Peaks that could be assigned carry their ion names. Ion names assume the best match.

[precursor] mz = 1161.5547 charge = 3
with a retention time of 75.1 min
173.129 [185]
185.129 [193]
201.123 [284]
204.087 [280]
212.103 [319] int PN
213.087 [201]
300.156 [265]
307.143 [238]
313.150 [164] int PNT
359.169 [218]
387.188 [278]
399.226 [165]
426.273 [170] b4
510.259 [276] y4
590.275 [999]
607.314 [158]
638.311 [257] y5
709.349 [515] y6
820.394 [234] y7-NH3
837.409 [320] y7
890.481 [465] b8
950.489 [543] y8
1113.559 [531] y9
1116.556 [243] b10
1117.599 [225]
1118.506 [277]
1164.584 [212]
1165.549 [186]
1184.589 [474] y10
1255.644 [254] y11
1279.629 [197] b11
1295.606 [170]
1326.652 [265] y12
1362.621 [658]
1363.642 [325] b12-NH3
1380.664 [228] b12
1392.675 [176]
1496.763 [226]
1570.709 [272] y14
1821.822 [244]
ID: KSPLTICFPEYTGPNTYEDAAAYIQAQFESK [high]
Modified residues: none
Formula: C158H232N36O51S
Monoisotopic mass: 3481.6388 Da
Mass error: +1.0 ppm
Explained intensity: 51%
Bond coverage: 15 of 30
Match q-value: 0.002
Organism: Zalophus californianus
Order taken from the database: K1-L4, T5-F8, P9-E10, G13-Y17, E18-D19, F28-K31

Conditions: This one is from Zalophus californianus. Sample conditions: material: cerebrospinal fluid; setting: stranded animals in rehabilitation, collected post-mortem. Proteins were digested with trypsin. MS/MS acquired on Orbitrap Fusion Lumos.